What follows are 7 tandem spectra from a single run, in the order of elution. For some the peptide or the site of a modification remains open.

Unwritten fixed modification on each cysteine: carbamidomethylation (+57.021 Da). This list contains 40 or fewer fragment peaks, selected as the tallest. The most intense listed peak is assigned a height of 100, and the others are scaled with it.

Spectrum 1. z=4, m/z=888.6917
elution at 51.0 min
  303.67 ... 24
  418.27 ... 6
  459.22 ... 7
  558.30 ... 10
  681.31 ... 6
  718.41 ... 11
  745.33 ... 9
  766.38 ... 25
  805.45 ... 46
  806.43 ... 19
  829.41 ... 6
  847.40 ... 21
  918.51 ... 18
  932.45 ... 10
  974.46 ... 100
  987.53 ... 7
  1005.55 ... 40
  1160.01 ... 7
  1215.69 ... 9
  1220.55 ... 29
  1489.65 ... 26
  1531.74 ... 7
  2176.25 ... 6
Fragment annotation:
y4: 418.27
y7 +TAQ: 718.41
y8 +S: 805.45
y9 +L: 918.51
y10 +S: 1005.55
y12 +PI: 1215.69
b9: 932.45
b13²⁺: 681.31
b14 +Q: 1489.65
b14²⁺: 745.33
b21-NH3²⁺: 1160.01
M[Oxidation]TPI internal: 459.22
ID: KAQQSSSSQSNNNQPPKFEM[Oxidation]TPISLSTAQTVAK with an M+1 precursor
Confidence: 0.90

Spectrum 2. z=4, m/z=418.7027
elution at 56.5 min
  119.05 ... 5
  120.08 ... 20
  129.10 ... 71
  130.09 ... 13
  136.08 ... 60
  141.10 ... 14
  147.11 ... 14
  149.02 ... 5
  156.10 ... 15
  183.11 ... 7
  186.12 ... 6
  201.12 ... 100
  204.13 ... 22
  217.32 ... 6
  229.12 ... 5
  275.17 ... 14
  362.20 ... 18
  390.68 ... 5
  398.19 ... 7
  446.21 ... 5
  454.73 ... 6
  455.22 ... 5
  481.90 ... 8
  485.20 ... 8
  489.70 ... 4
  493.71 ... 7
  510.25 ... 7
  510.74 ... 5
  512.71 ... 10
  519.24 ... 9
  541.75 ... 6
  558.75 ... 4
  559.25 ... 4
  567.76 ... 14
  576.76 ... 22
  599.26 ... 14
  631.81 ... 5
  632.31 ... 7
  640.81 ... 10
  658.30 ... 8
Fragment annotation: none made
ID: no peptide assigned

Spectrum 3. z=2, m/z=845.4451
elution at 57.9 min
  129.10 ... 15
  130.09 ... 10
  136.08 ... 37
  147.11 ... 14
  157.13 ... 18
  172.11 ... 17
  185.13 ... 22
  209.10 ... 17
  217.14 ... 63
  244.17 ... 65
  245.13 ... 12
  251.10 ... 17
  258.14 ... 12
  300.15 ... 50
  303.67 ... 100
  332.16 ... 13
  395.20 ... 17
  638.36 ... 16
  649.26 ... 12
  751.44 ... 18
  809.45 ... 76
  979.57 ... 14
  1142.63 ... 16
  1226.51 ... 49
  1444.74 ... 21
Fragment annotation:
y1 +K: 147.11
y2 +P: 244.17
y6: 638.36
y7 +I: 751.44
y9 +Q[Deamidated]V: 979.57
y10 +Y: 1142.63
y13 +SSQ: 1444.74
b2 +ML: 245.13
b3 +S: 332.16
y1-H2O: 129.10
y1-NH3: 130.09
a2: 217.14
ISG internal: 258.14
imm(Y): 136.08
ID: MLSSQYQ[Deamidated]VISGHLPK with an M+1 precursor
Confidence: 0.85

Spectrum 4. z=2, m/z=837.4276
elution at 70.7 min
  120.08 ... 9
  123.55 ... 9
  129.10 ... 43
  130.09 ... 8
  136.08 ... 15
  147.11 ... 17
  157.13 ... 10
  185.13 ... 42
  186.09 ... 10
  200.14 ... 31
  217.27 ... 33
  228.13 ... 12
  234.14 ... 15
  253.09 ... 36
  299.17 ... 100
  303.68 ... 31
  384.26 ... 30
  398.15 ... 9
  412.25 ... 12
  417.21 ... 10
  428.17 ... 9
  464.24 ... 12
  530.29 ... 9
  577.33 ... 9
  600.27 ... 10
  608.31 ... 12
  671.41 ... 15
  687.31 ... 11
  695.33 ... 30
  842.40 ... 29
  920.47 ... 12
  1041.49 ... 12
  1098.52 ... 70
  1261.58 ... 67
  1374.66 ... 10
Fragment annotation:
y1 +K: 147.11
y2 +S: 234.14
y5 +TCI: 608.31
y6 +S: 695.33
y7 +F: 842.40
y9 +AQ: 1041.49
y10 +G: 1098.52
y11 +Y: 1261.58
y12 +L: 1374.66
b2 +LA: 185.13
b3 +N: 299.17
b4 +L: 412.25
y1-H2O: 129.10
y1-NH3: 130.09
a2: 157.13
a4: 384.26
AN internal: 186.09
NL-CO internal: 200.14
NL internal: 228.13
imm(F): 120.08
imm(Y): 136.08
ID: LANLYGAQFSTCISK with an M+1 precursor
Confidence: 0.99

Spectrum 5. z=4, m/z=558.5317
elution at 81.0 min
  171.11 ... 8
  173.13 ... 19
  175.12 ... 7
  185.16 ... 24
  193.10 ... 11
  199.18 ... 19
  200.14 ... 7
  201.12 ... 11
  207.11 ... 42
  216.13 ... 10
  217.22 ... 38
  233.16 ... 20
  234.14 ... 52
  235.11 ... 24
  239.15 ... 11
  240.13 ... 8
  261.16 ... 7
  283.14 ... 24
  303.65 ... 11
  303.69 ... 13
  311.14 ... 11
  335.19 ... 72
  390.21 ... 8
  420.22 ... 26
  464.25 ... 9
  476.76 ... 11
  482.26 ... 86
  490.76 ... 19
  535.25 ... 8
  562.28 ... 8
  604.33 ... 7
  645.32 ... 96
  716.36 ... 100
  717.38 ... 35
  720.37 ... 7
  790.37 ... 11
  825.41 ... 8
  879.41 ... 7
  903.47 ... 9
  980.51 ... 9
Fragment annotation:
y2 +SK: 234.14
y3 +T: 335.19
y4 +F: 482.26
y5 +Y: 645.32
y6 +A: 716.36
b3 +KQY: 420.22
b4 +N[Deamidated]: 535.25
b6 +GK: 720.37
b8 +FI: 980.51
b8²⁺: 490.76
y2-H2O: 216.13
y4-H2O: 464.25
b2-H2O: 239.15
b2-NH3: 240.13
LS-CO internal: 173.13
LS internal: 201.12
YA-CO internal: 207.11
FI-CO internal: 233.16
YA internal: 235.11
FI internal: 261.16
YF-CO internal: 283.14
YF internal: 311.14
ID: KQYN[Deamidated]GKFILSDGYAYFTSK
Confidence: 0.98

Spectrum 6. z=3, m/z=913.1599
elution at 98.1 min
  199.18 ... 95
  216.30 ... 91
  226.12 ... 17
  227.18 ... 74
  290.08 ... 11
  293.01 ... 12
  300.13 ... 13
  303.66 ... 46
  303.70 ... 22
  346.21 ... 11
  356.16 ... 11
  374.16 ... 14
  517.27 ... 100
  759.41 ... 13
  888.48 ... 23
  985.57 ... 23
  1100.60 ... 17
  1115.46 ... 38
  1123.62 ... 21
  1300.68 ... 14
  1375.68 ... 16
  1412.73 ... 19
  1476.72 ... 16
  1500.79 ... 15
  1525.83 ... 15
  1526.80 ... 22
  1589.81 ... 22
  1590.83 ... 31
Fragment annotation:
y5: 517.27
y7 +NK: 759.41
y9 +LL: 985.57
y10 +D: 1100.60
y12 +M[Oxidation]Q: 1375.68
y13 +T: 1476.72
y14 +L: 1589.81
b2 +LL: 227.18
y14-CH4SO: 1525.83
a2: 199.18
SNTA internal: 374.16
ID: LLFSTVSNTAILTM[Oxidation]QDLLNKPASSR with an M+1 precursor
Confidence: 0.85

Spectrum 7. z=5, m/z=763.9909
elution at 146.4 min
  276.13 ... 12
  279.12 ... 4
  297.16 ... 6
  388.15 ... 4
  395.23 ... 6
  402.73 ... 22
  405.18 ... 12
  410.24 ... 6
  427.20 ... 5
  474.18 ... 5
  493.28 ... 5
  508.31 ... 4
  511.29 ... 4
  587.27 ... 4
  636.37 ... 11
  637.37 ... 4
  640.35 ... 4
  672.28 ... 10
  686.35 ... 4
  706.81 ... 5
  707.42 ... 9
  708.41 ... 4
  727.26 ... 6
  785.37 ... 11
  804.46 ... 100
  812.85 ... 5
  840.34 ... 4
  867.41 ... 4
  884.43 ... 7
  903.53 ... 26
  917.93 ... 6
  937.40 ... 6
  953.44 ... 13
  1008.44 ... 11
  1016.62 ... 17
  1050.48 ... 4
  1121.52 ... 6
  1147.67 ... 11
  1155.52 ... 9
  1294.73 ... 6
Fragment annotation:
y3 +TFK: 395.23
b5: 508.31
b8 +MMN: 884.43
b8-NH3: 867.41
ID: VLPTPMMNIINGGSHSDAPIAFQEFM[Oxidation]IVPAGAPTFK with an M+1 precursor
Confidence: 0.25
Not ruled out: VLPTPMMNIIN[Deamidated]GGSHSDAPIAFQEFM[Oxidation]IVPAGAPTFK, 0.05

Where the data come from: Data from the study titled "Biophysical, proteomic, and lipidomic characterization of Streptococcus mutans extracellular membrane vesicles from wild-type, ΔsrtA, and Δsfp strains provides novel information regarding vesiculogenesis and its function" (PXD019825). The sample originates from Streptococcus mutans serotype C. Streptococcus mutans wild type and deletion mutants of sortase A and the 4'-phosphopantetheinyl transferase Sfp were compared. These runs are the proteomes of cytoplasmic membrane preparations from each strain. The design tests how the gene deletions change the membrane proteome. Experimental condition: material: cytoplasmic membrane; medium: Terleckyj defined medium; genotype: wild type. Enzyme: trypsin. Instrument: Q Exactive HF.